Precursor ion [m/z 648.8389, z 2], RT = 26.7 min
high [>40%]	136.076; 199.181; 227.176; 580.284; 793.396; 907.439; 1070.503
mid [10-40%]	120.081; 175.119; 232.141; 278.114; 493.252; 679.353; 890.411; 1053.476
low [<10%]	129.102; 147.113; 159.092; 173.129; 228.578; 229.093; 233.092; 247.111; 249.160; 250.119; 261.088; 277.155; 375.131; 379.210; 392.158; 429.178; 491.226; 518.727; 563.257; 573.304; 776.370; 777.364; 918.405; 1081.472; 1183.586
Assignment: LLYNNVSNFGR
ID confidence: firm, 99%
Modifications: none | Chemical formula: C58H89N17O17 | Theoretical neutral mass: 1295.6622 Da | Mass error: +0.8 ppm | Share of listed intensity explained: 91% | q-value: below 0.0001 | Organism: Homo sapiens | Neutral mass: 1295.663 Da | Order not fixed by the main ion series: none
Fragment ions: 120.081 Imm-F; 136.076 Imm-Y; 175.119 y1; 199.181 a2; 227.176 b2; 229.093 internal-NN; 232.141 y2; 249.160 internal-LY-28; 250.119 internal-YN-28; 277.155 internal-LY; 278.114 internal-YN; 379.210 y3; 392.158 internal-YNN; 491.226 internal-YNNV; 493.252 y4; 563.257 y5-17; 580.284 y5; 679.353 y6; 776.370 y7-17; 793.396 y7; 890.411 y8-17; 907.439 y8; 1053.476 y9-17; 1070.503 y9; 1183.586 y10

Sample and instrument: organism=Homo sapiens. The study characterises the protein content of stress granules in a neural human cell model carrying wild-type FUS or the ALS-linked FUS P525L mutant. Stress granules induced by arsenite were immunoprecipitated through GFP-tagged G3BP1, with beads-only controls, in triplicate. Sample conditions: material: stress granule immunoprecipitate; genotype: FUS P525L; treatment: anti-GFP pull-down (GFP-G3BP1); stress: sodium arsenite 0.5 mM. enzyme=trypsin. MS instrument: Orbitrap Exploris 480 | fragmentation: HCD.